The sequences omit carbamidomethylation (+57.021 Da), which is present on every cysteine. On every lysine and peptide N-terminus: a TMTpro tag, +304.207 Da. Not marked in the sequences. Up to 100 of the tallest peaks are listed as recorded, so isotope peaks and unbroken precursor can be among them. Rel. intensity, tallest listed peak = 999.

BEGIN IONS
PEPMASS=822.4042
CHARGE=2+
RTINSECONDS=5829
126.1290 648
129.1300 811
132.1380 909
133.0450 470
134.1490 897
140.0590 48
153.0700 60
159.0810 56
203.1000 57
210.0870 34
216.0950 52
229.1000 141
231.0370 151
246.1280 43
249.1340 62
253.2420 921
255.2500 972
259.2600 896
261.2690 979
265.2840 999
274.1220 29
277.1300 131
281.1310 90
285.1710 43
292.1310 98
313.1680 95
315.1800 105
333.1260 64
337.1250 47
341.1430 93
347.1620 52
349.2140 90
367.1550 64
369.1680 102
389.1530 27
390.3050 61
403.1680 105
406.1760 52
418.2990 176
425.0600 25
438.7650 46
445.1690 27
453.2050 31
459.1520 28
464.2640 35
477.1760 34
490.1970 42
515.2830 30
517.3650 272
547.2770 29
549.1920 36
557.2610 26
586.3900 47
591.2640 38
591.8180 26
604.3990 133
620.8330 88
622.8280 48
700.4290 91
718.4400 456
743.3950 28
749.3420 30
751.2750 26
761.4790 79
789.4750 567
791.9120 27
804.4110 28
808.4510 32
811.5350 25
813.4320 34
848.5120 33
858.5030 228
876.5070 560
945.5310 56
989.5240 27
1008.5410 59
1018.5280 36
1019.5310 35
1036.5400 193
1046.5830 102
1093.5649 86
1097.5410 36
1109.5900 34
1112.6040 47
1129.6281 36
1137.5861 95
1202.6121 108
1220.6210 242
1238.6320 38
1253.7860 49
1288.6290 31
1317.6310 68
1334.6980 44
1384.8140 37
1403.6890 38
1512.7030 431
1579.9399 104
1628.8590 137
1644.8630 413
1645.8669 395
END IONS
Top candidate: IVSNASCTTNCL, high
Chemical formula: C60[13C]7H115N17[15N]2O24S2; Theoretical neutral mass: 1642.7979 Da; Precursor error: -2.5 ppm; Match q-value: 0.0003; Precursor neutral mass: 1642.794 Da; Cleavage: one end was not made by the enzyme
Marked peaks: 132.14 reporter ion, 134.15 reporter ion, 129.13 reporter ion, 126.13 reporter ion, 789.48 b(5), 876.51 b(6), 718.44 b(4), 1512.70 b(11), 517.37 b(2), 1220.62 b(9)-H2O, 858.50 b(6)-H2O, 1036.54 b(7), 418.30 b(1), 604.40 b(3), 292.13 y(2), 1137.59 b(8), 700.43 b(4)-H2O, 761.48 a(5), 390.31 a(1), 1008.54 a(7), 406.18 y(3), 586.39 b(3)-H2O, 490.20 y(4)-NH3, 1238.63 b(9), 1018.53 b(7)-H2O, 1019.53 b(7)-H2O iso1, 1109.59 a(8), 477.18 CTTN internal, 848.51 a(6), 274.12 y(2)-H2O, 389.15 y(3)-NH3, 751.28 y(6)-NH3

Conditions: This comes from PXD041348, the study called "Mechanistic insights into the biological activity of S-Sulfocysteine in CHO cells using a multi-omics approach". The sample material stems from Cricetulus griseus. The sample: run type: fraction series; strain: CHO-K1 GS; material: cells; extract: tryptic peptides, high pH reversed-phase fraction; fraction: fraction 3. Digestion was done with trypsin. The data come from timsTOF Pro.